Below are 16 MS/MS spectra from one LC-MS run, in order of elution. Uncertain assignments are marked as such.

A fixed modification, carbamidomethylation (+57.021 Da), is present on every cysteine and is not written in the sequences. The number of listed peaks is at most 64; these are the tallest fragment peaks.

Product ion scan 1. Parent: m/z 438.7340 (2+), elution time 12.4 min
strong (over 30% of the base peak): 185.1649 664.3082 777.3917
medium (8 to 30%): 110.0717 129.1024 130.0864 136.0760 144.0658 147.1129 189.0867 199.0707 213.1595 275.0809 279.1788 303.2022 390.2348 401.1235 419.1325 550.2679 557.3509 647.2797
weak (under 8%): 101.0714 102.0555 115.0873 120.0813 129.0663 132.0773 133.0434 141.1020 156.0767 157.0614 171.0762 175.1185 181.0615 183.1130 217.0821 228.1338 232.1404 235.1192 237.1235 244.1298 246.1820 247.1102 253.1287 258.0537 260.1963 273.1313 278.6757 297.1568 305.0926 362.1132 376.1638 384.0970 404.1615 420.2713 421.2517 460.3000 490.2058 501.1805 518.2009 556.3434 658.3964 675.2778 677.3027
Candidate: VLNCSGVK, secure, 99%
Identified fragments: y1-H2O = 129.1024 | y1-NH3 = 130.0864 | immonium C(cam) = 133.0434 | y1 = 147.1129 | a2 = 185.1649 | b2 = 213.1595 | internal LN = 228.1338 | internal SGV = 244.1298 | y2 = 246.1820 | internal NC = 275.0809 | y3 = 303.2022 | internal CSG = 305.0926 | internal NCS = 362.1132 | y4 = 390.2348 | internal CSGV = 404.1615 | internal NCSG = 419.1325 | y5 = 550.2679 | y6-NH3 = 647.2797 | y6 = 664.3082 | y7 = 777.3917

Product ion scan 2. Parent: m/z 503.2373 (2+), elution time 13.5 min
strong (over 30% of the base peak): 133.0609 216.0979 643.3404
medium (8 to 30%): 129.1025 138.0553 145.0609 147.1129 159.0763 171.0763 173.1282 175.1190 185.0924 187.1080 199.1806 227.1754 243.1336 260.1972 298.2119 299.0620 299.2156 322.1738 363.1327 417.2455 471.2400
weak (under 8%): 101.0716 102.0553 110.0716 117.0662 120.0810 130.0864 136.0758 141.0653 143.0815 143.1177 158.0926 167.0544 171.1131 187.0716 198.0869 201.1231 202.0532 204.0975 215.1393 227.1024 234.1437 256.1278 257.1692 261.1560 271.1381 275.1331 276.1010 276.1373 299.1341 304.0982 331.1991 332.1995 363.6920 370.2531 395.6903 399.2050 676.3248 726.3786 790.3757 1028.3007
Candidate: SGAM[Oxidation]PEIER, secure, 98%
Identified fragments: immonium E = 102.0553 | a2 = 117.0662 | b2 = 145.0609 | y1-NH3 = 158.0926 | y1 = 175.1190 | b3-H2O = 198.0869 | b3 = 216.0979 | internal GAM[Oxidation] = 276.1010 | b4-CH4SO = 299.1341 | y5(2+) = 322.1738 | b4 = 363.1327 | y6-CH4SO(2+) = 363.6920 | y6(2+) = 395.6903 | y3 = 417.2455 | precursor-CH4SO(2+) = 471.2400 | y5 = 643.3404 | y6-CH4SO = 726.3786 | y6 = 790.3757

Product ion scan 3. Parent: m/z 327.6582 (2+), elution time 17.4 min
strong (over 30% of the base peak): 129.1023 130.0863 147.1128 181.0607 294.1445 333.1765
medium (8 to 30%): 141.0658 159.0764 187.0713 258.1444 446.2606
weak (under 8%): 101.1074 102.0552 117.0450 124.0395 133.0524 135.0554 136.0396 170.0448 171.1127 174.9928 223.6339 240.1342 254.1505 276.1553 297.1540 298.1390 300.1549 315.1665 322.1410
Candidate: GTYGAVS, favoured, 70%
Identified fragments: b2-H2O = 141.0658 | b2 = 159.0764 | y3-H2O = 258.1444 | y3 = 276.1553 | a3 = 294.1445 | y4-H2O = 315.1665 | b3 = 322.1410 | y4 = 333.1765

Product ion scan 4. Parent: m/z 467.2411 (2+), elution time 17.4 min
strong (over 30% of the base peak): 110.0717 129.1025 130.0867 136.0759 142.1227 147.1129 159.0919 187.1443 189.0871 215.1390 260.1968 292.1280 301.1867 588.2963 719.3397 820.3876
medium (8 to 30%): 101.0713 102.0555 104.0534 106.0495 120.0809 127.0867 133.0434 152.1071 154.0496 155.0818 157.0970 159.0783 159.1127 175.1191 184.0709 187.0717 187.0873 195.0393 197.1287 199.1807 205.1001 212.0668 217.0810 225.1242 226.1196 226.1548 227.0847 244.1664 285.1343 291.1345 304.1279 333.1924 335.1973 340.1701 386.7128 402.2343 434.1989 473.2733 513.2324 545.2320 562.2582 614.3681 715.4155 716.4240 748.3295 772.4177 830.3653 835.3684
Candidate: ITMDATGPK, secure, 99%
Identified fragments: immonium M = 104.0534 | y1-H2O = 129.1025 | y1-NH3 = 130.0867 | y1 = 147.1129 | a2 = 187.1443 | b2-H2O = 197.1287 | b2 = 215.1390 | y2-H2O = 226.1548 | y2 = 244.1664 | y3 = 301.1867 | y4 = 402.2343 | y5 = 473.2733 | y6 = 588.2963 | y7 = 719.3397 | y8 = 820.3876

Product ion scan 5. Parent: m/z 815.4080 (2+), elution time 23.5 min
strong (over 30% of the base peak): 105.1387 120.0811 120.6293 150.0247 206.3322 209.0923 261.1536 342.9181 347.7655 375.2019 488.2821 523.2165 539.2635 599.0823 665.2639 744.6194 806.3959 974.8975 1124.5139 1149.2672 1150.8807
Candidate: MSFGNRLGFEINNK via the M+3 peak, uncertain, 50%
Identified fragments: immonium F = 120.0811 | y2 = 261.1536 | y3 = 375.2019 | y4 = 488.2821 | b7 = 806.3959

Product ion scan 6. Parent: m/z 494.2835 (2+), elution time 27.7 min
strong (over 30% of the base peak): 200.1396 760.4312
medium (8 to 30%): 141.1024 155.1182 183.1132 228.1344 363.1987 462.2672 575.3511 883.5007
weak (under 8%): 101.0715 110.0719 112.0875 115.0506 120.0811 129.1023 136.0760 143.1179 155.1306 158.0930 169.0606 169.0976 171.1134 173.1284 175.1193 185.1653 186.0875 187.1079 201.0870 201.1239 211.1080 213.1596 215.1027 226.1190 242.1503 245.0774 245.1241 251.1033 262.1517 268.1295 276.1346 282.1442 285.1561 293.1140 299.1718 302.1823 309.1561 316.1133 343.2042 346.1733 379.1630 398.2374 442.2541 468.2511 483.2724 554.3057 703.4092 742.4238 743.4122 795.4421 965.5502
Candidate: NIGQLVTSR, secure, 99%
Identified fragments: immonium Q = 101.0715 | immonium R-NH3 = 112.0875 | internal IG-CO = 143.1179 | y1-NH3 = 158.0930 | internal IG = 171.1134 | internal VT-CO = 173.1284 | y1 = 175.1193 | internal VT-H2O = 183.1132 | internal LV-CO = 185.1653 | internal GQ = 186.0875 | a2 = 200.1396 | internal VT = 201.1239 | b2-NH3 = 211.1080 | internal LV = 213.1596 | b2 = 228.1344 | internal QL = 242.1503 | y2-NH3 = 245.1241 | y2 = 262.1517 | b3-NH3 = 268.1295 | b3 = 285.1561 | internal IGQ = 299.1718 | y6-H2O(2+) = 343.2042 | y3-NH3 = 346.1733 | y3 = 363.1987 | internal GQLV = 398.2374 | y4 = 462.2672 | y5 = 575.3511 | y6 = 703.4092 | y7-H2O = 742.4238 | y7-NH3 = 743.4122 | y7 = 760.4312 | b8-H2O = 795.4421

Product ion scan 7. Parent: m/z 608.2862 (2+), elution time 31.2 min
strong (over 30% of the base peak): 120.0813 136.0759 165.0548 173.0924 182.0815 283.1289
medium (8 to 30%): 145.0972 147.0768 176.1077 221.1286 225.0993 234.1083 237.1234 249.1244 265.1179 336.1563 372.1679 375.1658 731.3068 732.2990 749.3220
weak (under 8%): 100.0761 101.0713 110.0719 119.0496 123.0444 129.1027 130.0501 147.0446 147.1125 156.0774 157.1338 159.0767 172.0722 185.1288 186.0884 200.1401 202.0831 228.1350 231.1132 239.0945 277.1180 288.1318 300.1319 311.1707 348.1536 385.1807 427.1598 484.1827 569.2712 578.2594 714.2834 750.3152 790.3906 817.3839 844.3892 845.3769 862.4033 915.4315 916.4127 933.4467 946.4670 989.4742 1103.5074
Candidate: FTGSGGANGIATY, secure, 99%
Identified fragments: immonium F = 120.0813 | immonium Y = 136.0759 | internal AT-CO = 145.0972 | internal IA-CO = 157.1338 | internal TG = 159.0767 | internal NG = 172.0722 | internal AT = 173.0924 | y1 = 182.0815 | internal IA = 185.1288 | internal AN = 186.0884 | internal GSG = 202.0831 | a2 = 221.1286 | b2-H2O = 231.1132 | b2 = 249.1244 | y2-H2O = 265.1179 | y2 = 283.1289 | b3-H2O = 288.1318 | internal GGAN = 300.1319 | y3-H2O = 336.1563 | b4-H2O = 375.1658 | b7 = 578.2594 | b9-H2O = 731.3068 | b9-NH3 = 732.2990 | b9 = 749.3220 | b10-H2O = 844.3892 | b10-NH3 = 845.3769 | b10 = 862.4033 | b11-H2O = 915.4315 | b11-NH3 = 916.4127 | b11 = 933.4467

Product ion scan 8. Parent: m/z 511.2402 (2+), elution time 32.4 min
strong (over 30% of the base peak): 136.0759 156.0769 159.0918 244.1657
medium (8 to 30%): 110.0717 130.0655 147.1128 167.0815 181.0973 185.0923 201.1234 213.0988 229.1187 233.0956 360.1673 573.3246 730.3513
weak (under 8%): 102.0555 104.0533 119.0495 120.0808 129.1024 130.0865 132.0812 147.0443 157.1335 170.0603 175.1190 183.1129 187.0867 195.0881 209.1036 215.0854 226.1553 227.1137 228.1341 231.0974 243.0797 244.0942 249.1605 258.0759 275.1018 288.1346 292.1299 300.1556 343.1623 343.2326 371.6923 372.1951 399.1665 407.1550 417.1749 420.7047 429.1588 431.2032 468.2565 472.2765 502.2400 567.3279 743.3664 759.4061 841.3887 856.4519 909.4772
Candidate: YQDLAAFGH, secure, 99%
Identified fragments: immonium H = 110.0717 | immonium F = 120.0808 | immonium Y = 136.0759 | y1 = 156.0769 | y2-H2O = 195.0881 | y2 = 213.0988 | b2-NH3 = 275.1018 | b2 = 292.1299 | internal DLA = 300.1556 | y3 = 360.1673 | b3 = 407.1550 | y8-H2O(2+) = 420.7047 | y4 = 431.2032 | y5 = 502.2400 | y7 = 730.3513 | y8-NH3 = 841.3887

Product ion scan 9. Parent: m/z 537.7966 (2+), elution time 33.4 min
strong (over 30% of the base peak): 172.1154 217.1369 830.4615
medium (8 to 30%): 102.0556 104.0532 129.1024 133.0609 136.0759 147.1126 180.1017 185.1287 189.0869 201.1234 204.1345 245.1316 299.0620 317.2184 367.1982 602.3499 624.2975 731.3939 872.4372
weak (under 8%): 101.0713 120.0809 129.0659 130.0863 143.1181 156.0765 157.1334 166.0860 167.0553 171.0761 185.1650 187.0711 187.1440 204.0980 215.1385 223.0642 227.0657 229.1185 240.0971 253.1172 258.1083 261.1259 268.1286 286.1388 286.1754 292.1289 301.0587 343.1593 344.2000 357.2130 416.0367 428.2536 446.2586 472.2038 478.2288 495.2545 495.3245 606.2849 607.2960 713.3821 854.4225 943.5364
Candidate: MIVEGVEGIK, secure, 99%
Identified fragments: immonium E = 102.0556 | immonium M = 104.0532 | y1-H2O = 129.1024 | y1-NH3 = 130.0863 | y1 = 147.1126 | internal EG = 187.0711 | internal VE-CO = 201.1234 | a2 = 217.1369 | internal VE = 229.1185 | b2 = 245.1316 | internal VEG-H2O = 268.1286 | internal VEG = 286.1388 | y3 = 317.2184 | internal GVEG = 343.1593 | b3 = 344.2000 | y4-H2O = 428.2536 | y4 = 446.2586 | y6 = 602.3499 | y7-H2O = 713.3821 | y7 = 731.3939 | y8 = 830.4615 | y9 = 943.5364

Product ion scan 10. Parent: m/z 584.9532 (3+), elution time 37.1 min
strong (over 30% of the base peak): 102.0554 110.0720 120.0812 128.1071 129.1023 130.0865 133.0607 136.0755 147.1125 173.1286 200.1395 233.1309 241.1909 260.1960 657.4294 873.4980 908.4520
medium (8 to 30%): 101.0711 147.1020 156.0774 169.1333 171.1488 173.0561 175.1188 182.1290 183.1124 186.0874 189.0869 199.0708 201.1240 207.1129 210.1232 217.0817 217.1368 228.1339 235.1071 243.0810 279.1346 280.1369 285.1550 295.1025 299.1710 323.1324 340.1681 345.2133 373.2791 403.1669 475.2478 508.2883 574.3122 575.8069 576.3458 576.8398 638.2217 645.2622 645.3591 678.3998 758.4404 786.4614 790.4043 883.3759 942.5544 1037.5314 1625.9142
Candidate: YANCEIESEGQVLIK, secure, 99%
Identified fragments: immonium Q = 101.0711 | immonium E = 102.0554 | y1-H2O = 129.1023 | y1-NH3 = 130.0865 | immonium Y = 136.0755 | y1 = 147.1125 | a2 = 207.1129 | b2 = 235.1071 | y2 = 260.1960 | internal GQV = 285.1550 | y3 = 373.2791 | b5 = 638.2217 | y6 = 657.4294 | y7 = 786.4614 | y8 = 873.4980

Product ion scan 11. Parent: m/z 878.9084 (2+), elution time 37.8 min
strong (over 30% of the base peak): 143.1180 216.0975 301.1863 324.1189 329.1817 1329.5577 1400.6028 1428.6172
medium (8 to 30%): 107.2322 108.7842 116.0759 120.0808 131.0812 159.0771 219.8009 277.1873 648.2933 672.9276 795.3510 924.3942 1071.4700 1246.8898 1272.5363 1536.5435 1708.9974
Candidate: SAGIVGSNFEFNGDTNK, secure, 99%
Identified fragments: immonium F = 120.0808 | a2 = 131.0812 | b2 = 159.0771 | b3 = 216.0975 | a4 = 301.1863 | b4 = 329.1817 | y6 = 648.2933 | y7 = 795.3510 | y8 = 924.3942 | y9 = 1071.4700 | y11 = 1272.5363 | y12 = 1329.5577 | y13 = 1428.6172

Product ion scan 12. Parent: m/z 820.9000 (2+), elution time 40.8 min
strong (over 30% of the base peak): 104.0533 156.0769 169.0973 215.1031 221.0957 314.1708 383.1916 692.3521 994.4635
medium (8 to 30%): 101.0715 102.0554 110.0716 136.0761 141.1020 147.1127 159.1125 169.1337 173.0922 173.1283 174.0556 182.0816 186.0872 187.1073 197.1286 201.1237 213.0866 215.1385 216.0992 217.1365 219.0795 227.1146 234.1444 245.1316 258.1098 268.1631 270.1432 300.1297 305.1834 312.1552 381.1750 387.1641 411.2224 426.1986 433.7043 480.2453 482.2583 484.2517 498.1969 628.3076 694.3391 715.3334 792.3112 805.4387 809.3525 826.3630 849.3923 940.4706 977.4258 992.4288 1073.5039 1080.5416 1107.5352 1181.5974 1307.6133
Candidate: VDVPAPDVNTNGQIMA, probable, 85%
Identified fragments: immonium Q = 101.0715 | immonium M = 104.0533 | a2 = 187.1073 | b2 = 215.1031 | y2 = 221.0957 | internal VPA = 268.1631 | internal NGQ = 300.1297 | internal DVP = 312.1552 | b3 = 314.1708 | internal PAPD = 381.1750 | internal DVPA = 383.1916 | internal NTNG = 387.1641 | b4 = 411.2224 | internal PDVN = 426.1986 | internal PAPDV = 480.2453 | b5 = 482.2583 | b7 = 694.3391 | b13 = 1307.6133

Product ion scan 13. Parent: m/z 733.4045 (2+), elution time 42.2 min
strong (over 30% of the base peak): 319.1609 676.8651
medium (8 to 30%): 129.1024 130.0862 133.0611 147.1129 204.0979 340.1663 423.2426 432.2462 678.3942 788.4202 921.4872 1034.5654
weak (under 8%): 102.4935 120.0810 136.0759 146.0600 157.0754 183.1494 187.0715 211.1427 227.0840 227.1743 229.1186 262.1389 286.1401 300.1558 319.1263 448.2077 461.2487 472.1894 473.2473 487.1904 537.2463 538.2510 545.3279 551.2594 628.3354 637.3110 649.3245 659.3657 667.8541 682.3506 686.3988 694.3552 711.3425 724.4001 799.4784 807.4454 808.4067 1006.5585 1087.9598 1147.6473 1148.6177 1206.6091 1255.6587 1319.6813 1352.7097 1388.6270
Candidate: FKIVGFDNLIDGK, outside chance, 30% / FKIVGFDNLIGDK, outside chance, 10%
Identified fragments for the first candidate: immonium F = 120.0810 | y1-H2O = 129.1024 | y1-NH3 = 130.0862 | y1 = 147.1129 | internal IDG = 286.1401 | y3 = 319.1609 | y4 = 432.2462 | b8(2+) = 461.2487 | y5 = 545.3279 | y6 = 659.3657 | precursor-H2O(2+) = 724.4001 | b7 = 807.4454 | b8 = 921.4872 | b9 = 1034.5654 | b10 = 1147.6473 | b12 = 1319.6813

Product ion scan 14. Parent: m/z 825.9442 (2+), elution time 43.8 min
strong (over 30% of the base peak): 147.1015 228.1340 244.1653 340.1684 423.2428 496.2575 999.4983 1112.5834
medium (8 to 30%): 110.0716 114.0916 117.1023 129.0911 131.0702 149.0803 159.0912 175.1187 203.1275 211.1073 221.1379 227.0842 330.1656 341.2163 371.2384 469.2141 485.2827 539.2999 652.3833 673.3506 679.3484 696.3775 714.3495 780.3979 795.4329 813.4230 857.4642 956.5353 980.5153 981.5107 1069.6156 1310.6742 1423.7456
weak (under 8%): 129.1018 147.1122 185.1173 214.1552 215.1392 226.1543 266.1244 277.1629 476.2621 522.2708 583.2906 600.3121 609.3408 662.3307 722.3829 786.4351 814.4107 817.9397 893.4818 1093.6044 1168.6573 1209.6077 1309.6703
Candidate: INLTNSTLNYKNQK, favoured, 70%
Identified fragments: y1-H2O = 129.1018 | y1 = 147.1122 | b2-NH3 = 211.1073 | b2 = 228.1340 | b3 = 341.2163 | y8-NH3(2+) = 496.2575 | b8 = 857.4642 | y10 = 1209.6077 | y11 = 1310.6742 | y12 = 1423.7456

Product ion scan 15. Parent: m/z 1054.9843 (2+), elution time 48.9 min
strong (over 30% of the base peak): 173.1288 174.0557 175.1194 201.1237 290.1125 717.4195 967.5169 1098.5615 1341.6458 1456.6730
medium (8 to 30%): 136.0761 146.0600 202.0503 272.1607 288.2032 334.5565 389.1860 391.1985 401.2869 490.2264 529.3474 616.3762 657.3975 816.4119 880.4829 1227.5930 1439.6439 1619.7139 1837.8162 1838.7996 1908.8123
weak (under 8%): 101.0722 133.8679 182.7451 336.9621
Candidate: TVAW[Dioxidation]YDNEMSYTSQLIR, probable, 90%
Identified fragments: immonium Q = 101.0722 | immonium Y = 136.0761 | a2 = 173.1288 | y1 = 175.1194 | b2 = 201.1237 | b3 = 272.1607 | y2 = 288.2032 | internal AW[Dioxidation] = 290.1125 | y3 = 401.2869 | b4 = 490.2264 | y4 = 529.3474 | y5 = 616.3762 | y6 = 717.4195 | y7 = 880.4829 | y8 = 967.5169 | y9 = 1098.5615 | y10 = 1227.5930 | y11 = 1341.6458 | y12-NH3 = 1439.6439 | y12 = 1456.6730 | y13 = 1619.7139 | y14 = 1837.8162 | y15 = 1908.8123

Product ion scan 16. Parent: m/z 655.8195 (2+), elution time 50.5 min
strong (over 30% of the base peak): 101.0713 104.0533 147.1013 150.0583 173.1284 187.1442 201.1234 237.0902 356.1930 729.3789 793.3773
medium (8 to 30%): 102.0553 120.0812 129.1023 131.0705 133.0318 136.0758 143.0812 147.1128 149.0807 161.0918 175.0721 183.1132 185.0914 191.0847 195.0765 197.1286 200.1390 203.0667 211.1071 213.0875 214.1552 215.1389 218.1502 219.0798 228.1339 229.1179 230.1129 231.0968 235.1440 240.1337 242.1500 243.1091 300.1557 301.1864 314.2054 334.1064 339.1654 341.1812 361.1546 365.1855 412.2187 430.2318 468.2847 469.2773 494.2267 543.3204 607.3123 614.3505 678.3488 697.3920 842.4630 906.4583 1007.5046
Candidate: TVITATQMLDSM, favoured, 70%
Identified fragments: immonium Q = 101.0713 | immonium M = 104.0533 | y1 = 150.0583 | a2 = 173.1284 | b2-H2O = 183.1132 | b2 = 201.1234 | y2-H2O = 219.0798 | y2 = 237.0902 | b3 = 314.2054 | y3-H2O = 334.1064 | internal TQM = 361.1546 | b5-H2O = 468.2847 | b7-H2O = 697.3920

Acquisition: Proteins were digested with trypsin. Spectra were recorded on Q Exactive HF using HCD fragmentation.